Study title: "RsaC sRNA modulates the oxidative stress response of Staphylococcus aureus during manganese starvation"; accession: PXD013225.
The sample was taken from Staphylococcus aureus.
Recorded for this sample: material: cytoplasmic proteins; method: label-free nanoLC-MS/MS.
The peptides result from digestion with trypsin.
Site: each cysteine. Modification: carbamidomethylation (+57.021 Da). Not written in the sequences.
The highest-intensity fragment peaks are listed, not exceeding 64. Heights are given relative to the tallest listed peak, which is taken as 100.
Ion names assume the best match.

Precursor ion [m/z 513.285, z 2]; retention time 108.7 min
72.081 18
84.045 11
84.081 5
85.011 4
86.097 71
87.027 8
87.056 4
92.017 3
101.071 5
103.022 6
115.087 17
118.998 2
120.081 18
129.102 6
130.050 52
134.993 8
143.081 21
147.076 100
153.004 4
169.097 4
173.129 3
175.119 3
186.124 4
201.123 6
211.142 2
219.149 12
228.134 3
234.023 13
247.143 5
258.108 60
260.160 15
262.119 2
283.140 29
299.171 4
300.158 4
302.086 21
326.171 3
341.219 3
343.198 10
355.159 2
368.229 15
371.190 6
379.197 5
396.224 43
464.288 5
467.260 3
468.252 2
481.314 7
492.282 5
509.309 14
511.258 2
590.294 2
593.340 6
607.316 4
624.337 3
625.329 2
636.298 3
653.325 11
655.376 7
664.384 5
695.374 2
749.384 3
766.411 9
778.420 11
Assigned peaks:
84.045 → imm(Q-NH3)
86.097 → imm(L/I)
87.056 → imm(N)
101.071 → imm(Q)
115.087 → a(2)
130.050 → y(1)-NH3
143.081 → b(2)
147.076 → y(1)
169.097 → PA internal
211.142 → LP internal
228.134 → NL internal
258.108 → b(3)
260.160 → y(2)
283.140 → PAN internal
299.171 → ANL internal
326.171 → DLP internal
341.219 → NLI internal
343.198 → a(4)
371.190 → b(4)
396.224 → LPAN internal
509.309 → PANLI internal
625.329 → a(7)
636.298 → b(7)-NH3
653.325 → b(7)
655.376 → y(6)
749.384 → b(8)-NH3
766.411 → b(8)
Putative peptide: AADLPANLIQ
Est. probability: 0.99
Theoretical neutral mass: 1024.5553 Da | Explained intensity: 69% | Backbone bonds with an ion: 6 of 9 | Protein's organism: Staphylococcus aureus | Neutral mass: 1024.555 Da | Peptide ends: one end was not made by the enzyme | Residues the ladder does not order: P5-N7